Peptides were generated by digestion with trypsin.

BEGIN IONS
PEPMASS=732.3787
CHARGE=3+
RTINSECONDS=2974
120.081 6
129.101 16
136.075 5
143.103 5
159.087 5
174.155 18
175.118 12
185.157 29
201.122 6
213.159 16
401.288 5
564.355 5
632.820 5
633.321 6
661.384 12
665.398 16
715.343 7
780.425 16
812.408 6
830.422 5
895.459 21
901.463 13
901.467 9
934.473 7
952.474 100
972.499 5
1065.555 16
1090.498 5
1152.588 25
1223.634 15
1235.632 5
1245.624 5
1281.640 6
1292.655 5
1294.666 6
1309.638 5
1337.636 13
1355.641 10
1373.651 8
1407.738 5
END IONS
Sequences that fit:
1. LVESVTSNAAASLGDDTYLIR: 99%
Calculated monoisotopic mass: 2194.1117 Da
Backbone bonds with an ion: 13 of 20
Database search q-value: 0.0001
Precursor neutral mass: 2194.114 Da
Order not fixed by the main ion series: L1-V2, E3-N8
Matched peaks:
136.08: Imm-Y
175.12: y1
201.12: int. VT
213.16: b2
401.29: y3
564.36: y4
665.40: y5
780.43: y6
812.41: b8-18
830.42: b8
895.46: y7
901.46: b9
934.47: y8-18
952.47: y8
972.50: b10
1065.56: y9
1152.59: y10
1223.63: y11
1294.67: y12